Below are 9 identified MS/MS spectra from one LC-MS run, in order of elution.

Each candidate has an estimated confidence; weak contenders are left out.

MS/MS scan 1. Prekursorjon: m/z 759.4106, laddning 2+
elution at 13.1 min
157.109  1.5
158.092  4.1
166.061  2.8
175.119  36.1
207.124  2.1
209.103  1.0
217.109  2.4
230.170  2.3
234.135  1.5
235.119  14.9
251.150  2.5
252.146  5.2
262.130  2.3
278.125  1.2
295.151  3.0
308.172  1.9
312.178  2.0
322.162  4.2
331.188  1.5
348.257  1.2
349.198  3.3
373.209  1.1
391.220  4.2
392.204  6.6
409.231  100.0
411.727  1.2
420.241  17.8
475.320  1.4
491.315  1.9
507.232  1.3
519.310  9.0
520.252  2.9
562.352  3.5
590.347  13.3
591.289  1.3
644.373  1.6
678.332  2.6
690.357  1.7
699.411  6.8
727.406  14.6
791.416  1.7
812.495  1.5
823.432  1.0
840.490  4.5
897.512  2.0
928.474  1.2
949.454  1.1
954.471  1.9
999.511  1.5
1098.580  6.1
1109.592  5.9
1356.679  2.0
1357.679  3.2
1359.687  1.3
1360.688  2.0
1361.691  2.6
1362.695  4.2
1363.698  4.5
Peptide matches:
1. (tmtpro)-DVAHLGPDPHR (high, 99%)
Molecular formula: C60[13C]7H105N19[15N]2O19
Calculated monoisotopic mass: 1516.8071 Da
Residues the ladder does not order: P7-D8
Annotation: 157.109 [y1-H2O]; 158.092 [y1-NH3]; 175.119 [y1]; 207.124 [int. PH-CO]; 209.103 [int. AH]; 235.119 [int. PH]; 251.150 [int. HL]; 295.151 [y2-NH3]; 308.172 [int. VAH]; 312.178 [y2]; 391.220 [y3-H2O]; 392.204 [y3-NH3]; 409.231 [y3]; 420.241 [b1]; 491.315 [a2]; 507.232 [y4-NH3]; 519.310 [b2]; 562.352 [a3]; 590.347 [b3]; 678.332 [y6]; 699.411 [a4]; 727.406 [b4]; 791.416 [y7]; 812.495 [a5]; 840.490 [b5]; 897.512 [b6]; 928.474 [y8]; 999.511 [y9]; 1098.580 [y10]; 1109.592 [b8]

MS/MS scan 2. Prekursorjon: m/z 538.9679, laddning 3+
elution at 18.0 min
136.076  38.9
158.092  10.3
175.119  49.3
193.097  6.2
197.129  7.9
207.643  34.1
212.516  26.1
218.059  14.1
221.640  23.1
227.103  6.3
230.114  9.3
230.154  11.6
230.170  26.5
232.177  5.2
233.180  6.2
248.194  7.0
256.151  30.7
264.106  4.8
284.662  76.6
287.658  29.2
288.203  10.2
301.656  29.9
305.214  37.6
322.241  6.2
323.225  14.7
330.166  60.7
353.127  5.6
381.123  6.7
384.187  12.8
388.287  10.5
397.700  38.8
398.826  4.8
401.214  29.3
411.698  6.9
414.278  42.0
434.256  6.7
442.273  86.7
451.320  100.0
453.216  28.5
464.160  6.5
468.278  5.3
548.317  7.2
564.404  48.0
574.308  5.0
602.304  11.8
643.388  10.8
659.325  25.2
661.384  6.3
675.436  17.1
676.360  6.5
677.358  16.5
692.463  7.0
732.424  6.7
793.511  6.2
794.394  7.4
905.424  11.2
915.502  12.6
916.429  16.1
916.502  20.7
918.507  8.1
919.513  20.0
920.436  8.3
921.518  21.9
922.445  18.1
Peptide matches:
1. (tmtpro)-HC(cam)GYTQLK(tmtpro) (high, 99%)
Molecular formula: C59[13C]14H117N15[15N]4O19S
Calculated monoisotopic mass: 1613.8845 Da
Residues the ladder does not order: none
Annotation: 136.076 [imm Y]; 218.059 [int. C(cam)G]; 221.640 [b1^2]; 230.114 [int. TQ]; 301.656 [b2^2]; 305.214 [cleaved tag]; 330.166 [b3^2]; 381.123 [int. C(cam)GY]; 411.698 [b4^2]; 414.278 [a1]; 442.273 [b1]; 451.320 [y1]; 453.216 [b5-H2O^2]; 564.404 [y2]; 574.308 [a2]; 602.304 [b2]; 659.325 [b3]; 675.436 [y3-NH3]; 692.463 [y3]; 793.511 [y4]; 905.424 [b5-H2O]

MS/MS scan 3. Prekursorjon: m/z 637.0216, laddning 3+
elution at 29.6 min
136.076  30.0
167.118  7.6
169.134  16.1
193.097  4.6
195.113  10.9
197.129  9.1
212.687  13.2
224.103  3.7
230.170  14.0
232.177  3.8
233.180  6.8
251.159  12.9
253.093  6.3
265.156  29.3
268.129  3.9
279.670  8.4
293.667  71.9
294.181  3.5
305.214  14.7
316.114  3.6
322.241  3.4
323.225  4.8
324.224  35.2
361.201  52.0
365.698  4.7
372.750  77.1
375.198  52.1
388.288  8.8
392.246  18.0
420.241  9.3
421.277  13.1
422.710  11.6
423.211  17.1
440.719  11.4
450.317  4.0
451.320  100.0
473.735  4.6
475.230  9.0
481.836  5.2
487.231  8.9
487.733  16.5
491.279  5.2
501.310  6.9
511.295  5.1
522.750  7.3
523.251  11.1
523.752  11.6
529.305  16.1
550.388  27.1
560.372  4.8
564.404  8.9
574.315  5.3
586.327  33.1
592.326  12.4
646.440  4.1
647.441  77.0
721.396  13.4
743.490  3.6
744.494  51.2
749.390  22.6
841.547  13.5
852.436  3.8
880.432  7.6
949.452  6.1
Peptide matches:
1. (tmtpro)-SHGYMSTPPPVK(tmtpro) (high, 99%)
Molecular formula: C74[13C]14H139N17[15N]4O23S
Calculated monoisotopic mass: 1908.0424 Da
Residues the ladder does not order: S6-T7
Annotation: 136.076 [imm Y]; 167.118 [int. PP-CO]; 169.134 [int. PV-CO]; 195.113 [int. PP]; 197.129 [int. PV]; 265.156 [b2^2]; 293.667 [b3^2]; 294.181 [int. PPV]; 305.214 [cleaved tag]; 324.224 [y3^2]; 372.750 [y4^2]; 375.198 [b4^2]; 392.246 [b1]; 421.277 [y5^2]; 440.719 [b5^2]; 451.320 [y1]; 475.230 [b6-H2O^2]; 501.310 [a2]; 511.295 [b2-H2O]; 529.305 [b2]; 550.388 [y2]; 586.327 [b3]; 647.441 [y3]; 721.396 [a4]; 744.494 [y4]; 749.390 [b4]; 841.547 [y5]; 852.436 [a5]; 880.432 [b5]; 949.452 [b6-H2O]

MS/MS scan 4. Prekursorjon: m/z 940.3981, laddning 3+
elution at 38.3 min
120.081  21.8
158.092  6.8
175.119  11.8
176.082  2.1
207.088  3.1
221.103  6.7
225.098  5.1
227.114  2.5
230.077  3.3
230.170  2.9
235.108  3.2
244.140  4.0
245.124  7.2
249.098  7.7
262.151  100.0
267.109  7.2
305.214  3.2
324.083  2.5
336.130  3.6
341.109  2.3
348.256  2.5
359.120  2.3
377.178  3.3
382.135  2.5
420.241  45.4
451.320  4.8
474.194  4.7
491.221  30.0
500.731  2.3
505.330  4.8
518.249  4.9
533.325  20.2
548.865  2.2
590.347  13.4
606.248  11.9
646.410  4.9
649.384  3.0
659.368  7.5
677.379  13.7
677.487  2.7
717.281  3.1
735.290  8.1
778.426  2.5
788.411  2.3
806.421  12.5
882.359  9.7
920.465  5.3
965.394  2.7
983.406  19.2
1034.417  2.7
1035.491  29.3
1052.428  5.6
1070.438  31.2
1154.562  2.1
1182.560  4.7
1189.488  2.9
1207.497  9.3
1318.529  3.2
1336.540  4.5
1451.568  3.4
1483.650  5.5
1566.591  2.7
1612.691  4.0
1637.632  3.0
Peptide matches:
1. (tmtpro)-DIGSENDFADDEHSTFEDNDSR (high, 99%)
Molecular formula: C109[13C]7H168N30[15N]2O50
Calculated monoisotopic mass: 2818.1763 Da
Residues the ladder does not order: none
Annotation: 120.081 [imm F]; 158.092 [y1-NH3]; 175.119 [y1]; 207.088 [int. HS-H2O]; 225.098 [int. HS]; 230.077 [int. ND]; 244.140 [y2-H2O]; 245.124 [y2-NH3]; 249.098 [int. EH-H2O]; 262.151 [y2]; 267.109 [int. EH]; 305.214 [cleaved tag]; 341.109 [int. END-H2O]; 359.120 [int. END]; 377.178 [y3]; 382.135 [int. DEH]; 420.241 [b1]; 474.194 [y4-NH3]; 491.221 [y4]; 505.330 [a2]; 533.325 [b2]; 590.347 [b3]; 606.248 [y5]; 649.384 [a4]; 659.368 [b4-H2O]; 677.379 [b4]; 717.281 [y6-H2O]; 735.290 [y6]; 778.426 [a5]; 788.411 [b5-H2O]; 806.421 [b5]; 882.359 [y7]; 920.465 [b6]; 965.394 [y8-H2O]; 983.406 [y8]; 1035.491 [b7]; 1052.428 [y9-H2O]; 1070.438 [y9]; 1154.562 [a8]; 1182.560 [b8]; 1189.488 [y10-H2O]; 1207.497 [y10]; 1318.529 [y11-H2O]; 1336.540 [y11]; 1451.568 [y12]; 1483.650 [b11]; 1566.591 [y13]; 1612.691 [b12]; 1637.632 [y14]

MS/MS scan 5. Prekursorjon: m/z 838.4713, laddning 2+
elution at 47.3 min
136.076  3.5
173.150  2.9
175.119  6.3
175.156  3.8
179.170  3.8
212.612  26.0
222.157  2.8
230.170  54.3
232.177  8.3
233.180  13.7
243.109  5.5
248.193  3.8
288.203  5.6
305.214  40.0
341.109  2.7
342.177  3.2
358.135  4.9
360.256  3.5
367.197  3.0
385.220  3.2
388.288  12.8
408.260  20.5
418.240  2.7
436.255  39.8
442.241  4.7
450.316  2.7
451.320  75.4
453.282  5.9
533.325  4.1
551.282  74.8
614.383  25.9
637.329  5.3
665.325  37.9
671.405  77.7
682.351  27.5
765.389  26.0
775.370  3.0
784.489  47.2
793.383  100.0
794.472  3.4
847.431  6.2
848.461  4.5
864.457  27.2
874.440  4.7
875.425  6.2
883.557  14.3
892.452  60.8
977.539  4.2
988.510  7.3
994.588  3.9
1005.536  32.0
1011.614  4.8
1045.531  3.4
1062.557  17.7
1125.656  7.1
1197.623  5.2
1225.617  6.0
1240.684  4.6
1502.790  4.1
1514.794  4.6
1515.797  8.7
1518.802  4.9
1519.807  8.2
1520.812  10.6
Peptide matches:
1. (tmtpro)-MDNQVLGYK(tmtpro) (high, 99%)
Molecular formula: C62[13C]14H124N14[15N]4O21S
Calculated monoisotopic mass: 1674.9260 Da
Residues the ladder does not order: none
Annotation: 136.076 [imm Y]; 243.109 [int. NQ]; 305.214 [cleaved tag]; 342.177 [int. NQV]; 358.135 [int. DNQ]; 408.260 [a1]; 436.255 [b1]; 451.320 [y1]; 551.282 [b2]; 614.383 [y2]; 637.329 [a3]; 665.325 [b3]; 671.405 [y3]; 765.389 [a4]; 775.370 [b4-H2O]; 784.489 [y4]; 793.383 [b4]; 864.457 [a5]; 874.440 [b5-H2O]; 875.425 [b5-NH3]; 883.557 [y5]; 892.452 [b5]; 977.539 [a6]; 988.510 [b6-NH3]; 994.588 [y6-NH3]; 1005.536 [b6]; 1011.614 [y6]; 1045.531 [b7-NH3]; 1062.557 [b7]; 1125.656 [y7]; 1197.623 [a8]; 1225.617 [b8]; 1240.684 [y8]

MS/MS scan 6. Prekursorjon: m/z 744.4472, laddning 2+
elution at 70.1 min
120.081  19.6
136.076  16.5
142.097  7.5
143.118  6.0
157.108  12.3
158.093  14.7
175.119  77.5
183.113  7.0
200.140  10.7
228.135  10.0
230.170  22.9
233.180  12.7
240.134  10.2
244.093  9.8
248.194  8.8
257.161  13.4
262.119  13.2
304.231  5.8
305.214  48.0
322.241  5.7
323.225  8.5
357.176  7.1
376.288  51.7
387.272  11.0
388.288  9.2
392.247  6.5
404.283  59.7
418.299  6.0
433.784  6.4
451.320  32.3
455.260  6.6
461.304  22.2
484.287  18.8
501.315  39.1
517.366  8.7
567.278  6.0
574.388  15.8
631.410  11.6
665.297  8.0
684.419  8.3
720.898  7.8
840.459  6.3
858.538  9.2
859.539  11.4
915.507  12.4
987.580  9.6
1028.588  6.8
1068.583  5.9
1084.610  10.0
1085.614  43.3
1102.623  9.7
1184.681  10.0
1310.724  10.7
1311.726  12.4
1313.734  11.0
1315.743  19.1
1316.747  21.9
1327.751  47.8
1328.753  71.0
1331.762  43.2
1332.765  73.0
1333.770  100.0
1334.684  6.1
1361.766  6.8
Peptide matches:
1. (tmtpro)-VGLGNLENIVR (high, 99%)
Molecular formula: C59[13C]7H115N17[15N]2O19
Calculated monoisotopic mass: 1486.8792 Da
Residues the ladder does not order: N5-L6, I9-V10
Annotation: 157.108 [y1-H2O]; 158.093 [y1-NH3]; 175.119 [y1]; 228.135 [int. GLG]; 257.161 [y2-NH3]; 305.214 [cleaved tag]; 357.176 [int. NLE]; 376.288 [a1]; 387.272 [y3]; 404.283 [b1]; 461.304 [b2]; 484.287 [y4-NH3]; 501.315 [y4]; 574.388 [b3]; 631.410 [b4]; 840.459 [y7-NH3]; 858.538 [b6]; 987.580 [b7]; 1084.610 [y10]

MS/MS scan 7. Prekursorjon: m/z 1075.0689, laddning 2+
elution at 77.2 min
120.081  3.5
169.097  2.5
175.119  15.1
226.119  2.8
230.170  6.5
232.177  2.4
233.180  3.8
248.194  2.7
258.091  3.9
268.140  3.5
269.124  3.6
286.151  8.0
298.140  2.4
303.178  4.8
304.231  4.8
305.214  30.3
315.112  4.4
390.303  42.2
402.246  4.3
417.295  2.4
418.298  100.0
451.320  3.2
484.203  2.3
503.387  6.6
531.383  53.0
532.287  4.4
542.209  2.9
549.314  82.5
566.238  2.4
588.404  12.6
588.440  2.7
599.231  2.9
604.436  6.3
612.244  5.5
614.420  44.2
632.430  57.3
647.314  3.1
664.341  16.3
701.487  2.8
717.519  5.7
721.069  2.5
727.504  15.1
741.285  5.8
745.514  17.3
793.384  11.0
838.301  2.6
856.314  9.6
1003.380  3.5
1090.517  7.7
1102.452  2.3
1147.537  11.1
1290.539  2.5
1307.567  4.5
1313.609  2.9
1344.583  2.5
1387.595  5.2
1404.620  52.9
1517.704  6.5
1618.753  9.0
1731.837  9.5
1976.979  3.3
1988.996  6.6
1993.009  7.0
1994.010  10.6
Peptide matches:
1. (tmtpro)-LLTLPC(cam)GPAEEDFVQR (high, 99%)
Molecular formula: C89[13C]7H154N22[15N]2O29S
Calculated monoisotopic mass: 2148.1210 Da
Residues the ladder does not order: P8-E10
Annotation: 120.081 [imm F]; 169.097 [int. PA]; 175.119 [y1]; 226.119 [int. GPA]; 258.091 [int. PC(cam)]; 286.151 [y2-NH3]; 298.140 [int. PAE]; 303.178 [y2]; 305.214 [cleaved tag]; 315.112 [int. PC(cam)G]; 390.303 [a1]; 402.246 [y3]; 418.298 [b1]; 503.387 [a2]; 531.383 [b2]; 532.287 [y4-NH3]; 542.209 [int. PAEED]; 549.314 [y4]; 604.436 [a3]; 612.244 [int. PC(cam)GPAE]; 614.420 [b3-H2O]; 632.430 [b3]; 647.314 [y5-NH3]; 664.341 [y5]; 717.519 [a4]; 727.504 [b4-H2O]; 745.514 [b4]; 793.384 [y6]; 1090.517 [y9]; 1147.537 [y10]; 1290.539 [y11-NH3]; 1307.567 [y11]; 1387.595 [y12-NH3]; 1404.620 [y12]; 1517.704 [y13]; 1618.753 [y14]; 1731.837 [y15]

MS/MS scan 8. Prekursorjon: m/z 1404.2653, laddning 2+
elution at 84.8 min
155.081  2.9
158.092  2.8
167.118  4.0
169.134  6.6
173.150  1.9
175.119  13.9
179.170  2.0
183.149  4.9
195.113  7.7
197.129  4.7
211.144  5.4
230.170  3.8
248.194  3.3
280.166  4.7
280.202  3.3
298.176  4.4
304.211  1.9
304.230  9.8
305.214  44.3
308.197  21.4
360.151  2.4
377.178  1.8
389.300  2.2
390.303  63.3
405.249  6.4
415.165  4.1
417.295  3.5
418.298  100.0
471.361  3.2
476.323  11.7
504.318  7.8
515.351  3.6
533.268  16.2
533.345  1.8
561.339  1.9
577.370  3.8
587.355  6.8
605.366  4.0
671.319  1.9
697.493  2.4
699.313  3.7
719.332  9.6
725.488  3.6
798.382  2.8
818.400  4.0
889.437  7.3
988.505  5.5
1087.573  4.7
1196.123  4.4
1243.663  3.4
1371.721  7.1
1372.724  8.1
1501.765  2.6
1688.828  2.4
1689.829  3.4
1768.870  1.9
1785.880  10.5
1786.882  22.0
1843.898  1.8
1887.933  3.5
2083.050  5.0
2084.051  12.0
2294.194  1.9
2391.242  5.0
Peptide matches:
1. (tmtpro)-LPPLPVTPGMEGAGVVVAVGEGVSDR (high, 99%)
Molecular formula: C118[13C]7H208N30[15N]2O38S
Calculated monoisotopic mass: 2806.5224 Da
Residues the ladder does not order: P3-L4, P5-T7, G9-E11, G12-A13, G14-V15, G20-E21, G22-V23, S24-D25
Annotation: 155.081 [int. PG]; 158.092 [y1-NH3]; 167.118 [int. PP-CO]; 169.134 [int. PV-CO]; 175.119 [y1]; 183.149 [int. PL-CO]; 195.113 [int. PP]; 197.129 [int. PV]; 211.144 [int. PL]; 280.166 [int. PVT-H2O]; 298.176 [int. PVT]; 305.214 [cleaved tag]; 308.197 [int. PPL]; 360.151 [y3-NH3]; 377.178 [y3]; 390.303 [a1]; 405.249 [int. PPLP]; 415.165 [int. PGME]; 418.298 [b1]; 504.318 [int. PPLPV]; 515.351 [b2]; 533.268 [y5]; 605.366 [int. PPLPVT]; 697.493 [a4]; 719.332 [y7]; 725.488 [b4]; 818.400 [y8]; 889.437 [y9]; 988.505 [y10]; 1087.573 [y11]; 1243.663 [y13]; 1371.721 [y15]; 1372.724 [y15+i]; 1688.828 [y18]; 1689.829 [y18+i]; 1785.880 [y19]; 1786.882 [y19+i]; 2083.050 [y22]; 2084.051 [y22+i]

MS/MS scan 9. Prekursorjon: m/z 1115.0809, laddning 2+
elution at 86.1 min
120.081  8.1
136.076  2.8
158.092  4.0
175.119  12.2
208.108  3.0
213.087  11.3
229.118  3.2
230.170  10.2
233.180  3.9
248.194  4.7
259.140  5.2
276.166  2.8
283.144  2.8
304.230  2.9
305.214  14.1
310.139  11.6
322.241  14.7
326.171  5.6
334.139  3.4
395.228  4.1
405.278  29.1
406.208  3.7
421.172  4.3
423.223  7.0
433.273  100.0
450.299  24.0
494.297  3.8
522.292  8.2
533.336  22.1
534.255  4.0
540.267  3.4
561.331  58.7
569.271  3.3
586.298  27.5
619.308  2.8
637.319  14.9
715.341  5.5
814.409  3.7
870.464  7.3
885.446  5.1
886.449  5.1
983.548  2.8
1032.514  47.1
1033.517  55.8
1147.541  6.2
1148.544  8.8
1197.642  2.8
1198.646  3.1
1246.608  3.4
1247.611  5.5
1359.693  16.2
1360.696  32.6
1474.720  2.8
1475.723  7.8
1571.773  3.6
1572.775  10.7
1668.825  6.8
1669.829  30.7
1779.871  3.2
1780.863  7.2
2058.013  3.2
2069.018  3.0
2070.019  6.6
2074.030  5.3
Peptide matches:
1. (tmtpro)-QQPPDLVDFAVEYFTR (high, 99%)
Molecular formula: C97[13C]7H154N22[15N]2O30
Calculated monoisotopic mass: 2228.1438 Da
Residues the ladder does not order: Y13-F14
Annotation: 120.081 [imm F]; 136.076 [imm Y]; 158.092 [y1-NH3]; 175.119 [y1]; 213.087 [int. PD]; 229.118 [int. DL]; 259.140 [y2-NH3]; 276.166 [y2]; 305.214 [cleaved tag]; 310.139 [int. PPD]; 326.171 [int. PDL]; 334.139 [int. DFA]; 405.278 [a1]; 406.208 [y3-NH3]; 423.223 [int. PPDL]; 433.273 [b1]; 522.292 [int. PPDLV]; 533.336 [a2]; 540.267 [int. PDLVD]; 561.331 [b2]; 569.271 [y4-NH3]; 586.298 [y4]; 637.319 [int. PPDLVD]; 715.341 [y5]; 814.409 [y6]; 870.464 [b5]; 885.446 [y7]; 886.449 [y7+i]; 983.548 [b6]; 1032.514 [y8]; 1033.517 [y8+i]; 1147.541 [y9]; 1148.544 [y9+i]; 1197.642 [b8]; 1198.646 [b8+i]; 1246.608 [y10]; 1359.693 [y11]; 1474.720 [y12]; 1571.773 [y13]; 1668.825 [y14]; 1779.871 [y15-NH3]

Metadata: organism=Rattus norvegicus. Sample conditions: material: whole brain. Proteins were subjected to digestion with trypsin. The instrument was Orbitrap Fusion, and the fragmentation method was HCD.